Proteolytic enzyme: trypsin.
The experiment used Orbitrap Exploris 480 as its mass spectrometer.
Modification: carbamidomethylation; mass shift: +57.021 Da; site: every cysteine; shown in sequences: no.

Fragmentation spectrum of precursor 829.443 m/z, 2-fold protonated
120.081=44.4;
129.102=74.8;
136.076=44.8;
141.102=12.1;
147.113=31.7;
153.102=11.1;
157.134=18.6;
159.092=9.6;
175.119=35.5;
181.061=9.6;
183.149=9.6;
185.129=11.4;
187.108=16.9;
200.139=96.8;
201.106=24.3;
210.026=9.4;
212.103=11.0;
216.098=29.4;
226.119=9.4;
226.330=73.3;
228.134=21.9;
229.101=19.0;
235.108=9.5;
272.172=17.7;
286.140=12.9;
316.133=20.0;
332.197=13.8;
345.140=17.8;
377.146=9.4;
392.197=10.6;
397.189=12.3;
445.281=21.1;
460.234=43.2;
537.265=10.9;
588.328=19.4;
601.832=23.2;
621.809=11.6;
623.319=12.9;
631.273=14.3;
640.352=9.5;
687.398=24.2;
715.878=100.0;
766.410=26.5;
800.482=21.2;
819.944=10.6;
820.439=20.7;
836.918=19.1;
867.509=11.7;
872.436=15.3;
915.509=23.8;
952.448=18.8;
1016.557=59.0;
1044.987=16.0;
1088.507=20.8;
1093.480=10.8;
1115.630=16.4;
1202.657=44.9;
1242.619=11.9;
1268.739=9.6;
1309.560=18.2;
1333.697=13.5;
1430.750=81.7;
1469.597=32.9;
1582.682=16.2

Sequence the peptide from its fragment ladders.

Neutral precursor mass: 1656.871 Da, from m/z 829.443 at charge 2+.

y series, C-terminal end first, starting from the mass of water plus a proton (19.018):
y1 175.119: +156.101 = R
y ion 460.234: +285.115 = an unassigned stretch
y ion 588.328: +128.094 = K
y ion 687.398: +99.070 = V
y ion 800.482: +113.084 = L/I
y ion 915.509: +115.027 = D
y ion 1016.557: +101.048 = T
y ion 1115.630: +99.073 = V
y ion 1202.657: +87.027 = S
y ion 1333.697: +131.040 = M
y ion 1430.750: +97.053 = P
From: last y ion; to: whole peptide (MH+); difference: 227.13 = maybe A + R, or L/I + N, or Q + V; order not shown

From these steps alone: [gap 227.13]PMSVTDLVK[gap 285.115]R. Any L could be I.

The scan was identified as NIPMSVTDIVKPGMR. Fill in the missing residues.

NI accounts for the 227.13 gap (calc. 227.127).
PGM accounts for the 285.115 gap (calc. 285.115).
The peptide's calculated mass is 1656.869 Da.

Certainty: 99%
Labelled peaks:
  175.119 y1
  460.234 y4
  588.328 y5
  687.398 y6
  800.482 y7
  915.509 y8
  1016.557 y9
  1115.630 y10
  1202.657 y11
  601.832 y11 2+
  1333.697 y12
  1430.750 y13
  715.878 y13 2+
  228.134 b2
  200.139 a2
  820.439 parent-H2O 2+
  187.108 int(SV)
  201.106 int(PM-CO)
  229.101 int(PM)
  316.133 int(PMS)
  631.273 int(PMSVTD)